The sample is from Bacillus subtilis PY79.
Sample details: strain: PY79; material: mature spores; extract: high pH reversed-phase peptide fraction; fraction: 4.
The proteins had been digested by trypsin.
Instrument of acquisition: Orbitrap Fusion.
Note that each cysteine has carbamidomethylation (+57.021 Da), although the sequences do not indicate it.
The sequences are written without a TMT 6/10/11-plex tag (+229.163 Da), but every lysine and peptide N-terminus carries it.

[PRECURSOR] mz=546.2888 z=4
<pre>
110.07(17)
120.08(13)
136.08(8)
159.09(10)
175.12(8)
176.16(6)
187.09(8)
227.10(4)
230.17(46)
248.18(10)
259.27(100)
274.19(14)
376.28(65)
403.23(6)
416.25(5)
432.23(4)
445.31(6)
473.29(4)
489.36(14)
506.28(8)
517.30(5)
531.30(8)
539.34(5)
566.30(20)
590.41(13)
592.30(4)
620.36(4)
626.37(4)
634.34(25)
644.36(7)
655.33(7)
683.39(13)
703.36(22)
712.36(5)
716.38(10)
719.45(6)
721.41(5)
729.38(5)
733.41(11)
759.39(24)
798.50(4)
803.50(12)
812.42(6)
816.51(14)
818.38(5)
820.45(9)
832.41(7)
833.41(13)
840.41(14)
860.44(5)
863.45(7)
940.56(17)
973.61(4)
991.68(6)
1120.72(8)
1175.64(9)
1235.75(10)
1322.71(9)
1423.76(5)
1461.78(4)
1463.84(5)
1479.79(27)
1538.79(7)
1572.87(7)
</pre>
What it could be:
1) WEVDTFKDHYEVR, very high, 99%
Elemental formula: C95[13C]8H150N22[15N]2O28
Bonds covered: 11 of 12
Protein match: Uncharacterized protein YfhP (yfhP, O31583)
Order not shown by the fragments: E2-V3
Fragment assignments: y1 = 175.12, y2 = 274.19, y3 = 403.23, y4 = 566.30, y5 = 703.36, y6 = 818.38, y7 = 1175.64, y8 = 1322.71, y9 = 1423.76, y10 = 1538.79, b1 = 416.25, b3 = 644.36, b4 = 759.39, b5 = 860.44, b8 = 1479.79, b8-18 = 1461.78, a2 = 517.30, int FKD = 620.36, int DTFK = 721.41, immonium H = 110.07, immonium F = 120.08, immonium Y = 136.08, immonium W = 159.09, tag ion = 230.17
Looks chimeric with: YFDGQIGSYK (3+), giving y1 = 376.28, y2 = 539.34, y3 = 626.37, b3 = 655.33, y4 = 683.39, b5 = 840.41